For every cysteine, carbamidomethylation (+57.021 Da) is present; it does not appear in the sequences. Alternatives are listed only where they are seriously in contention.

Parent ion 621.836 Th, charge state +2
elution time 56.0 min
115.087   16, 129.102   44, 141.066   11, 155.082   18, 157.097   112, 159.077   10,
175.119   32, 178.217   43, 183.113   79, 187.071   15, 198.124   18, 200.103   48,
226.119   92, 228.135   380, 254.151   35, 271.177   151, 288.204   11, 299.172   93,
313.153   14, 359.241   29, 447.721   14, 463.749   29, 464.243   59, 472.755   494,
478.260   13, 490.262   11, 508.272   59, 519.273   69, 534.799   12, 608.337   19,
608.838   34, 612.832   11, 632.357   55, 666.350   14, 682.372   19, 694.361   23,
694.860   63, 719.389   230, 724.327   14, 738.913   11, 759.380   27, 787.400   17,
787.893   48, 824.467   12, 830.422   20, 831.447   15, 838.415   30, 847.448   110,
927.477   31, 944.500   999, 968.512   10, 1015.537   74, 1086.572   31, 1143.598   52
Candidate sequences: {"VGAAPQSLCALR": "99%"}
PTMs: only the fixed ones
Elemental formula: C52H91N17O16S
Intensity explained: 84%
Bonds covered: 11 of 11
Protein: PZP alpha-2-macroglobulin like (LOC100430319, A0A1D5QF45)
Species: Macaca mulatta
Residues whose order the peaks leave open: none
Marked peaks: 129.10 (a2) | 157.10 (b2) | 175.12 (y1) | 198.12 (internal PQ-CO) | 200.10 (internal GAA) | 226.12 (internal PQ) | 228.14 (b3) | 271.18 (y2-NH3) | 288.20 (y2) | 299.17 (b4) | 313.15 (internal PQS) | 359.24 (y3) | 463.75 (y8-H2O^2) | 464.24 (y8-NH3^2) | 472.76 (y8^2) | 508.27 (y9^2) | 519.27 (y4) | 612.83 (p-H2O^2) | 632.36 (y5) | 719.39 (y6) | 830.42 (y7-NH3) | 847.45 (y7) | 927.48 (y8-NH3) | 944.50 (y8) | 1015.54 (y9) | 1086.57 (y10) | 1143.60 (y11)

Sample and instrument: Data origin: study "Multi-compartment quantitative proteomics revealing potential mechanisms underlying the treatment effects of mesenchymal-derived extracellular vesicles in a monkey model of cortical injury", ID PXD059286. The origin of the sample is Macaca mulatta. High Select depletion of abundant plasma proteins, detergent-cocktail extraction, precipitation and on-pellet trypsin digestion (SEPOD); nano-LC on 65 cm CSH C18 column, 180 min gradient, Orbitrap Fusion Lumos DDA, 240k MS1, HCD MS2 in Orbitrap. Sample conditions: material: depleted plasma; health: cortical injury of primary motor cortex; time: 14 days after injury (before second infusion). Proteins were cut into peptides with trypsin. Fragmentation by HCD; spectra measured on Orbitrap Fusion Lumos.